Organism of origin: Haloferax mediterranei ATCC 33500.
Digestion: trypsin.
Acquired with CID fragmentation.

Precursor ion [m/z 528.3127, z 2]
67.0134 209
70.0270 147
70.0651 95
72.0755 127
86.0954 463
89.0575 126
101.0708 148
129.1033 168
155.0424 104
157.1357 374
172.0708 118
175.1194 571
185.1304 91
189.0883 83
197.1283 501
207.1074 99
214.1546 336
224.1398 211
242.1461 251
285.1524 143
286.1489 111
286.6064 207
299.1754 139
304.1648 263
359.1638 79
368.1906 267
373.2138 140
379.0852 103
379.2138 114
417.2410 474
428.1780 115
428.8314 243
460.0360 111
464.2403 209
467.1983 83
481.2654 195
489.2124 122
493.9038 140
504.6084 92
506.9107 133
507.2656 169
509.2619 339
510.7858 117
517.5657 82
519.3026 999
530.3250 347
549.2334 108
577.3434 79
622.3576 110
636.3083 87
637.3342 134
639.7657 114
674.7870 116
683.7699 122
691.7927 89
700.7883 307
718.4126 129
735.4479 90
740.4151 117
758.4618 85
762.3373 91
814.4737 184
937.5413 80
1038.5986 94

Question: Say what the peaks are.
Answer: 175.1194 is y1 +R | 304.1648 is y2 +E | 417.2410 is y3 +L | 530.3250 is y4 +L | 814.4737 is y7 +GNI | 242.1461 is b2 +QL | 299.1754 is b3 +G | 286.1489 is y2-H2O | 740.4151 is y6-NH3 | 224.1398 is b2-H2O | 509.2619 is b5-NH3 | 622.3576 is b6-NH3 | 735.4479 is b7-NH3 | 101.0708 is a1 | 214.1546 is a2 | 519.3026 is parent-H2O++ | 172.0708 is GN internal | 285.1524 is LGN internal | 86.0954 is imm(L/I)

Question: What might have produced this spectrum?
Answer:
1. QLGNILLER 0.99

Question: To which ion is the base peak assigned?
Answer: m/z 519.3026 is identified as parent-H2O++, representing the whole peptide after loss of water.

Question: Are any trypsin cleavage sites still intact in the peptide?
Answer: None were missed.

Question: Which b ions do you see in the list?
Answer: b2 and b3.

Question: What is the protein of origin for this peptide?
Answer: Small ribosomal subunit protein eS17 (rps17E, I3R7F4), residues 10 to 18.